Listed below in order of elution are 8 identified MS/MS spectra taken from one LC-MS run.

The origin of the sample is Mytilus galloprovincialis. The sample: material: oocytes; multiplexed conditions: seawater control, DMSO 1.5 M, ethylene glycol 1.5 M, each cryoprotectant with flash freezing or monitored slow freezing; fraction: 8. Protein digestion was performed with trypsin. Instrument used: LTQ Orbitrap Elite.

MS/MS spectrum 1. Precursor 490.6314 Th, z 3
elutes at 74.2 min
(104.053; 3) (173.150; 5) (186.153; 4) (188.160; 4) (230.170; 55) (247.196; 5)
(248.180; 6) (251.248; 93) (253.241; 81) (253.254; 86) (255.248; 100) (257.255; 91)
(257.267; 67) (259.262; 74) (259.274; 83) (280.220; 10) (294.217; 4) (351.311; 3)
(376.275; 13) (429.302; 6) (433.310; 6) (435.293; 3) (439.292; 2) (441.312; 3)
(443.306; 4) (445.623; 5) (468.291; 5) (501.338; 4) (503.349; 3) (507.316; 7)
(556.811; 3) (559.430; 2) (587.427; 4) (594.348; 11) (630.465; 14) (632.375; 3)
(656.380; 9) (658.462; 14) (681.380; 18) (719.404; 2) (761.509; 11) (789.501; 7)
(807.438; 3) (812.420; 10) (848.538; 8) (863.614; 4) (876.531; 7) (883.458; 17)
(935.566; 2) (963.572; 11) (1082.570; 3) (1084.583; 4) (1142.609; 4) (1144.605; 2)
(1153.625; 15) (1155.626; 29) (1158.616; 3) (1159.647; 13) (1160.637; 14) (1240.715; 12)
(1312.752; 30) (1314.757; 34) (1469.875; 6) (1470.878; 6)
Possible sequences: {"[TMT6plex]-K[TMT6plex]AMSSMK[TMT6plex]": "probable, 90%"}
Molecular formula: C55[13C]12H119N12[15N]3O16S2 | Matched intensity: 19% | Neutral mass: 1468.872 Da
Fragment matches:
230.17	intact tag
681.38	y4
883.46	y6
658.46	b2
630.47	a2
376.28	y1
761.51	a3
963.57	b5
594.35	y3
812.42	y5
848.54	a4
876.53	b4
507.32	y2
789.50	b3
1470.88	precursor isotope
1469.88	precursor
587.43	b1
294.22	b1 2+
104.05	Imm-M
559.43	a1

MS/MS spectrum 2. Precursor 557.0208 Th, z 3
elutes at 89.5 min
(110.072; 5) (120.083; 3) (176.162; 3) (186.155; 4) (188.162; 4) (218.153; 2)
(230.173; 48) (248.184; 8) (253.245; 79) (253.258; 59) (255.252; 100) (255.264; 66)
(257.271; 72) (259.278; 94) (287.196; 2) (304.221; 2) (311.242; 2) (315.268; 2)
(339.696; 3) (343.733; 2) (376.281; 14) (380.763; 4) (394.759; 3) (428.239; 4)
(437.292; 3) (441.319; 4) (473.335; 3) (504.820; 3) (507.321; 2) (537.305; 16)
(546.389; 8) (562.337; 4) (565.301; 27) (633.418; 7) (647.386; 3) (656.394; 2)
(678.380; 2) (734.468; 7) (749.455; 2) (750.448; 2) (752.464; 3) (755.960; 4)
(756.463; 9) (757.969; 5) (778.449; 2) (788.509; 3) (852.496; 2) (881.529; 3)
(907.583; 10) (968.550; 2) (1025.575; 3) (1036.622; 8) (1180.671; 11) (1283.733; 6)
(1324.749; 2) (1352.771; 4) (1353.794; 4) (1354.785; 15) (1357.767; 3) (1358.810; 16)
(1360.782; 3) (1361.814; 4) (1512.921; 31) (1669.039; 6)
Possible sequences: {"[TMT6plex]-GK[TMT6plex]GSFTSGLK[TMT6plex]": "probable, 90%"}
Molecular formula: C67[13C]12H132N15[15N]3O20 | Matched intensity: 16% | Protein's organism: Mytilus galloprovincialis | Neutral mass: 1668.041 Da
Fragment matches:
230.17	intact tag
376.28	y1
1180.67	b8
1036.62	b6
546.39	y3
734.47	y5
633.42	y4
1669.04	precursor
562.34	b7 2+
881.53	y6
120.08	Imm-F
394.76	b4 2+
1025.58	y8
647.39	b9 2+
788.51	b4
287.20	b1
968.55	y7

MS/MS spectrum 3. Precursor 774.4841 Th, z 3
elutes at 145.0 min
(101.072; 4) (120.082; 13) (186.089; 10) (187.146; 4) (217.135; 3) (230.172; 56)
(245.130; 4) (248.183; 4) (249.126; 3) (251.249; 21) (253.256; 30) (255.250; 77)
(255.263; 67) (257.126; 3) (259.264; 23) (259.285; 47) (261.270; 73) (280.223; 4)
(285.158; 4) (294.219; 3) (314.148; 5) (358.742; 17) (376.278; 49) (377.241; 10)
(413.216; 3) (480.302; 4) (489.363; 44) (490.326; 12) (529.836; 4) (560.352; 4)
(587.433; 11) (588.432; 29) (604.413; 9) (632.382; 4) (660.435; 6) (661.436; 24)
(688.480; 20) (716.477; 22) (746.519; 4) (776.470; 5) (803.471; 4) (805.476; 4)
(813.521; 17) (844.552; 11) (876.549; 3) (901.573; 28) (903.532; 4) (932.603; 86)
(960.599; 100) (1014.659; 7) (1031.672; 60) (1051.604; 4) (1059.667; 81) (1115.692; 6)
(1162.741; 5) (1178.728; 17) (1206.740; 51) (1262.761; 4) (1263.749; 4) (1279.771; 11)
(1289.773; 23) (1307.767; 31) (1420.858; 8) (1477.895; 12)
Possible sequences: {"[TMT6plex]-K[TMT6plex]EPFVFTLGAGQVIK[TMT6plex]": "secure, 99%"}
Molecular formula: C102[13C]12H184N21[15N]3O26 | Matched intensity: 58% | Neutral mass: 2320.430 Da
Fragment matches:
960.60	b4
932.60	a4
1059.67	b5
1031.67	a5
230.17	intact tag
1206.74	b6
376.28	y1
489.36	y2
588.43	y3
901.57	y7
1289.77	b7-H2O
716.48	b2
688.48	a2
358.74	b2 2+
120.08	Imm-F
1477.90	b9
587.43	b1
844.55	y6
186.09	GQ internal
1420.86	b8
1014.66	y8
314.15	GAGQ internal
245.13	PF internal
101.07	Imm-Q
285.16	GQV internal
257.13	AGQ internal
217.14	PF-CO internal
249.13	FT internal
294.22	b1 2+

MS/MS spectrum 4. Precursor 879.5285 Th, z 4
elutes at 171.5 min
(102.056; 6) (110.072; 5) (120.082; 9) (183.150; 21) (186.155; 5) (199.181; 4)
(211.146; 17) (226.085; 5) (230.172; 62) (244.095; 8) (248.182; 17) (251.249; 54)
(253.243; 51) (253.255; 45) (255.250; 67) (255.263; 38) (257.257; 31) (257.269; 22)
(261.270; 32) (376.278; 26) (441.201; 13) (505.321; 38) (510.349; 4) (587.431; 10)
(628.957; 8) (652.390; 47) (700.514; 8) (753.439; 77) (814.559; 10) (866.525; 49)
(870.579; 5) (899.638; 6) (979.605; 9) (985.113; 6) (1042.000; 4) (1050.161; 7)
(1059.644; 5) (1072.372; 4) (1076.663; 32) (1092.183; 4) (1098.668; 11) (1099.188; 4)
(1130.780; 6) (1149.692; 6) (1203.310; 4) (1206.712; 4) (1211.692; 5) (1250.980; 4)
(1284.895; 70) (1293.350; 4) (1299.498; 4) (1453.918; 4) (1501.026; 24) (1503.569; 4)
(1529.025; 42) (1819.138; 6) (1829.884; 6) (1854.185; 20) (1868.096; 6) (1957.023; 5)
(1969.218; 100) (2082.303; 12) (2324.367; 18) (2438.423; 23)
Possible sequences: {"[TMT6plex]-K[TMT6plex]INLK[TMT6plex]PFPLDDINENPLLTFEK[TMT6plex]": "secure, 99%"}
Molecular formula: C153[13C]16H272N32[15N]4O43 | Matched intensity: 58% | Protein's organism: Mytilus galloprovincialis | Neutral mass: 3514.085 Da
Fragment matches:
1969.22	b11
753.44	y4
1284.90	b5
230.17	intact tag
866.53	y5
652.39	y3
1529.03	b7
505.32	y2
1076.66	y7
376.28	y1
1501.03	a7
183.15	PL-CO internal
1854.19	b10
211.15	PL internal
441.20	PLDD internal
2082.30	b12
1098.67	b13 2+
814.56	b3
587.43	b1
120.08	Imm-F
979.61	y6
244.10	NE internal
700.51	b2
102.06	Imm-E
985.11	b11 2+
226.09	NE-H2O internal
510.35	b7 3+

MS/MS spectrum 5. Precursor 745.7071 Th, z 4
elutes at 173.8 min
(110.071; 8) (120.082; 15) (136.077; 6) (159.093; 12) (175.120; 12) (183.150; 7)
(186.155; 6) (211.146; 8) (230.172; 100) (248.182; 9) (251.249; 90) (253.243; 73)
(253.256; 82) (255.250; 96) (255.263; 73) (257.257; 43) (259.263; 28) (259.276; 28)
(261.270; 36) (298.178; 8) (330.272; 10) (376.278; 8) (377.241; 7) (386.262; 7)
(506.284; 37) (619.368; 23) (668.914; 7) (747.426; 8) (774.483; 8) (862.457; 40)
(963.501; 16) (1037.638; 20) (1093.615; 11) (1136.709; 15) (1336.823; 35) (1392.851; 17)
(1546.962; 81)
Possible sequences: {"[TMT6plex]-FEIQDTLK[TMT6plex]PISIVTGLK[TMT6plex]SFR": "secure, 99%"}
Molecular formula: C130[13C]12H234N29[15N]3O36 | Matched intensity: 39% | Protein's organism: Mytilus galloprovincialis | Neutral mass: 2978.799 Da
Fragment matches:
230.17	intact tag
1546.96	y12
862.46	b5
506.28	b2
1336.82	y10
619.37	b3
1037.64	y7
963.50	b6
120.08	Imm-F
1136.71	y8
175.12	y1
747.43	b4
298.18	PIS internal
668.91	y10 2+
377.24	b1

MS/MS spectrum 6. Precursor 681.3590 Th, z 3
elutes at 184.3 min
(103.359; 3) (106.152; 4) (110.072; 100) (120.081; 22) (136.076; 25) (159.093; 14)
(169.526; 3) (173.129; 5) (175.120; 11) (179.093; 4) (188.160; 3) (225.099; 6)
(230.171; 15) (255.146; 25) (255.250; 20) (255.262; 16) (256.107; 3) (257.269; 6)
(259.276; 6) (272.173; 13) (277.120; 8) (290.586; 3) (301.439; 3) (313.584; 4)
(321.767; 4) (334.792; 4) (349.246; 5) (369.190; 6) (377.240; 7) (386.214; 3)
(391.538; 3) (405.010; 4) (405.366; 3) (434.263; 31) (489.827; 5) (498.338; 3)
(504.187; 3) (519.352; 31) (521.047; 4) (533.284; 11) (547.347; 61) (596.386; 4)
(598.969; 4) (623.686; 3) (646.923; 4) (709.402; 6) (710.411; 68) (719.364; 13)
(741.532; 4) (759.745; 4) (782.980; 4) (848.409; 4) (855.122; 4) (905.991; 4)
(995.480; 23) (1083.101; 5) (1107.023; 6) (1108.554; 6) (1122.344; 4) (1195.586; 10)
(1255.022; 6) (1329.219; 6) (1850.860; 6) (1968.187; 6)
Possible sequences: {"[TMT6plex]-FGLYHSLFEWFNPR": "secure, 99%"}
Molecular formula: C98[13C]4H137N22[15N]O22 | Matched intensity: 73% | Protein's organism: Mytilus galloprovincialis | Neutral mass: 2041.055 Da
Fragment matches:
110.07	Imm-H
710.41	b4
547.35	b3
519.35	a3
434.26	b2
255.15	y2-NH3
136.08	Imm-Y
995.48	y7
120.08	Imm-F
230.17	intact tag
159.09	Imm-W
272.17	y2
719.36	y5
175.12	y1
533.28	y4
1195.59	y9
277.12	FE internal
377.24	b1
225.10	HS internal
369.19	y3-NH3
1108.55	y8
349.25	a1
848.41	y6
386.21	y3

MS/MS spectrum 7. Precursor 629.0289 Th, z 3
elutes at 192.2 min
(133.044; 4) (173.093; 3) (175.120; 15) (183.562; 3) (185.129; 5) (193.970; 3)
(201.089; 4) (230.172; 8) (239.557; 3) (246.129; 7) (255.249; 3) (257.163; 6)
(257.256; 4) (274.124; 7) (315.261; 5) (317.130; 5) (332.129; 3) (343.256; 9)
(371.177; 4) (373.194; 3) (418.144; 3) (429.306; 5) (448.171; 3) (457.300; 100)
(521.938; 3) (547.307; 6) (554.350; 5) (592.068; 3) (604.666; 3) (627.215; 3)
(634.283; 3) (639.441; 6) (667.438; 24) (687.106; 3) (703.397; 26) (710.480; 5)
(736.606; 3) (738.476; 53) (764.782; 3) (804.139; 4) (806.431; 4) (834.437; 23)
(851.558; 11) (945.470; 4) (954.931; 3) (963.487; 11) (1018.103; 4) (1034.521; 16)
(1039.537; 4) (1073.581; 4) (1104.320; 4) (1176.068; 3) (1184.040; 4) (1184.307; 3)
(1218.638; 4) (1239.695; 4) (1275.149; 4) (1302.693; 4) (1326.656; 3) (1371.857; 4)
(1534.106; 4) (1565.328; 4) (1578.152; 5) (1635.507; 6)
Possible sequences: {"[TMT6plex]-INPLALAEMGVC[Carbamidomethyl]IVR": "secure, 99%"}
Molecular formula: C80[13C]4H146N21[15N]O22S2 | Matched intensity: 77% | Protein's organism: Mytilus galloprovincialis | Neutral mass: 1884.065 Da
Fragment matches:
457.30	b2
738.48	b5
703.40	y6
667.44	b4
834.44	y7
1034.52	y9
175.12	y1
963.49	y8
851.56	b6
343.26	b1
230.17	intact tag
274.12	C[Carbamidomethyl]I internal
246.13	C[Carbamidomethyl]I-CO internal
257.16	y2-NH3
639.44	a4
547.31	y4
554.35	b3
429.31	a2
710.48	a5
317.13	GVC[Carbamidomethyl] internal
185.13	LA internal
315.26	a1
201.09	AE internal
945.47	y8-H2O
1239.70	b10
1218.64	y11
133.04	Imm-C(cam)
373.19	VC[Carbamidomethyl]I internal
173.09	AE-CO internal
448.17	MGVC[Carbamidomethyl] internal
332.13	AEM internal

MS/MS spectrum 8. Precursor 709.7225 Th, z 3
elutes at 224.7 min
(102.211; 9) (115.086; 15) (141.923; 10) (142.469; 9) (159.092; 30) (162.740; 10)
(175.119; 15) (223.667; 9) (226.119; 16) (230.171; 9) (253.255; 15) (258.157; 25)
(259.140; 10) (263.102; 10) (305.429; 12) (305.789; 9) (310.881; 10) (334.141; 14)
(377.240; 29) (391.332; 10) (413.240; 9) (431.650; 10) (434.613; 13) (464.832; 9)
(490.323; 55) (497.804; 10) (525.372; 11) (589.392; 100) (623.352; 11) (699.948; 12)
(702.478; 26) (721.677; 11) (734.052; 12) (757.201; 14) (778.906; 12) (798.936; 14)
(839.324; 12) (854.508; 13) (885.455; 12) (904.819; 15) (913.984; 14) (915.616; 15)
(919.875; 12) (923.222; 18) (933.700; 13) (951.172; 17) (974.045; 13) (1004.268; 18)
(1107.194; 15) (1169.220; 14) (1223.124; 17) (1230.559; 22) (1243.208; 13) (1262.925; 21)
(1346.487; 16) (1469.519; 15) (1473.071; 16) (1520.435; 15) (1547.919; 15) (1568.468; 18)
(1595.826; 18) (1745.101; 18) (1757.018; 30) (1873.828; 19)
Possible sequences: {"[TMT6plex]-FLVIPQEWFDALYTR": "secure, 98%"}
Molecular formula: C101[13C]4H152N21[15N]O25 | Matched intensity: 32% | Neutral mass: 2126.146 Da
Fragment matches:
589.39	b3
490.32	b2
159.09	Imm-W
377.24	b1
702.48	b4
258.16	y2-H2O
175.12	y1
334.14	FDA internal
885.46	y7
623.35	y5
259.14	y2-NH3
230.17	intact tag